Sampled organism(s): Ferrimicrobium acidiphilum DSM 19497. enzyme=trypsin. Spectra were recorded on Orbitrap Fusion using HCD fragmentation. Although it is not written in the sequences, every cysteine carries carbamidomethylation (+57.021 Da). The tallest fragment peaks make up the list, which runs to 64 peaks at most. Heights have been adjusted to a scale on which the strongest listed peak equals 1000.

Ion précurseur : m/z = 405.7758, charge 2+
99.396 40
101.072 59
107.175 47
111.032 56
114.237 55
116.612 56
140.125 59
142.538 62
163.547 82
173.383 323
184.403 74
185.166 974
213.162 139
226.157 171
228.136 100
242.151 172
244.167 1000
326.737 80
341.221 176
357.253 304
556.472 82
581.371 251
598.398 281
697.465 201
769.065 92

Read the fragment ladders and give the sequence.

The precursor at m/z 405.7758, charge 2+, has a neutral mass of 809.537 Da.

Beginning at water plus a proton (19.018), read the y ions from the C-terminus:
y2 244.167: +225.149 = a mass that would fit K + P
y3 357.253: +113.086 = L/I
y5 598.398: +241.145 = a mass that would fit L/I + Q
y6 697.465: +99.067 = V
From the last y ion up to MH+: 113.08 = L/I

b series (read from the N-terminus; start 1.007, a proton):
b2 213.162: +212.155 = a mass that would fit L/I + V
b3 341.221: +128.059 = Q

Between the cleavages of b 341.221 and y 357.253, by the precursor mass: 113.08 = L/I

These steps get as far as LVQLL(225.149 Da), leaving the gaps open. L stands for leucine or isoleucine, which have the same mass.

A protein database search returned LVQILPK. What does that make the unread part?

- PK: calculated 225.148, observed 225.149
Total: 809.537 Da calculated, 809.537 Da from the precursor.

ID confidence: 99%
Ions assigned: 244.167 [y2] | 185.166 [a2] | 357.253 [y3] | 598.398 [y5] | 581.371 [y5-NH3] | 697.465 [y6] | 341.221 [b3] | 242.151 [internal QI] | 226.157 [y2-H2O] | 213.162 [b2] | 228.136 [internal VQ] | 101.072 [imm Q]